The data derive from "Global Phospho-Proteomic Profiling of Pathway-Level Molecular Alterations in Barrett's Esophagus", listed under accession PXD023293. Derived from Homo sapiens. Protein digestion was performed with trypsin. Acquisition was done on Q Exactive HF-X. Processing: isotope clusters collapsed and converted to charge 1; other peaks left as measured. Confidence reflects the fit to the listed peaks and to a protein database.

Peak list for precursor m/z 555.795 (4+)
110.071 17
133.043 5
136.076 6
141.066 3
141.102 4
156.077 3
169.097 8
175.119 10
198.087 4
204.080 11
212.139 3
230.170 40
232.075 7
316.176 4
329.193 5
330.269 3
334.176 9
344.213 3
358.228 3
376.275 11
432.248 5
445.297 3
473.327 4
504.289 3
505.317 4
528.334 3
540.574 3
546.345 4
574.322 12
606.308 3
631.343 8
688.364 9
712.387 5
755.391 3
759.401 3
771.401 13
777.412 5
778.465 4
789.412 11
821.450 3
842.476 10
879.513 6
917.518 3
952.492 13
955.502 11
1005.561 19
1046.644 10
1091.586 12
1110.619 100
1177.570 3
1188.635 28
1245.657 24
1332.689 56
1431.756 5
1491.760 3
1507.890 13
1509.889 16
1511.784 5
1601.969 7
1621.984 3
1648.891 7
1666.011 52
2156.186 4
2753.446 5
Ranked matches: {"[+229.1629]-MAAAGGTVSGPSSAC[+57.0215]K[+229.1629]PGR": 0.99}
PTMs: a TMT 6/10/11-plex tag on the N-terminus, carbamidomethylation on C15 and a TMT 6/10/11-plex tag on K16
Chemical formula: C86[13C]8H160N26[15N]2O29S2
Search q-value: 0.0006
Protein match: E3 ubiquitin-protein ligase HECTD1 (HECTD1, Q9ULT8)
Protein positions: 240-258
Taxon: Homo sapiens
Measured neutral mass: 2219.151 Da
Annotated peaks: y1 +R = 175.119 | y3 +PG = 329.193 | y6 +AC[+57.0215]K[+229.1629] = 917.518 | y8 +SS = 1091.586 | y9 +P = 1188.635 | y10 +G = 1245.657 | y11 +S = 1332.689 | y12 +V = 1431.756 | b2 +[+229.1629]-MA = 432.248 | b4 +AA = 574.322 | b5 +G = 631.343 | b6 +G = 688.364 | b7 +T = 789.412 | b7-H2O = 771.401 | imm. C(cam) = 133.043 | cleaved tag = 230.170